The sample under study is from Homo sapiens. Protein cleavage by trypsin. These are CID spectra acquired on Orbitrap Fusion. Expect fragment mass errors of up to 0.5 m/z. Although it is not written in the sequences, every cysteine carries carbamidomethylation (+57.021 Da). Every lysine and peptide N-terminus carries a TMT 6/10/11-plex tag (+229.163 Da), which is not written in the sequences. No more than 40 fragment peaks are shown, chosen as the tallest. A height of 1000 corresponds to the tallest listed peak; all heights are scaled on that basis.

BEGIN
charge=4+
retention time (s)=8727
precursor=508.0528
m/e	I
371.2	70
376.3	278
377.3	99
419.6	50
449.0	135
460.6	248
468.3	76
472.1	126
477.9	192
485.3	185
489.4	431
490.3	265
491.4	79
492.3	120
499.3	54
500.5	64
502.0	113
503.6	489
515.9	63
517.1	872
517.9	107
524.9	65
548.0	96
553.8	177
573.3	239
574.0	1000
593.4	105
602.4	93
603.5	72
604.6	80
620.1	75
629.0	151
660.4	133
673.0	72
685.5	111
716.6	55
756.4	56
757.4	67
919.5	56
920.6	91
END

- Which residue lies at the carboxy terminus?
  Arginine, i.e. R.

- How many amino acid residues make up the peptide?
  Its length is 16 residues.

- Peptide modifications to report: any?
  No, nothing to report.

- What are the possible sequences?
  YVPAIAHLIHSLNPVR
How sure: confident, 99%

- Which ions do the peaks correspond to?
  371.2: y3
485.3: y4
524.9: y9^2+
593.4: y10^2+
629.0: y11^2+
492.3: b2
660.4: b4
548.0: b8^2+
604.6: b9^2+
673.0: b10^2+
716.6: b11^2+
553.8: b13^3+
620.1: y11-18^2+
685.5: y6 or y12^2+
503.6: precursor-18^4+

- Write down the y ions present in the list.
  y3, y4, y9, y10 and y11.

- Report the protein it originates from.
  Probable serine carboxypeptidase CPVL (CPVL, Q9H3G5), residues 209 to 224.

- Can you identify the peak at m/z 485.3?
  The ion observed at m/z 485.3 is y4. It represents the last 4 residues (NPVR), charge 1+.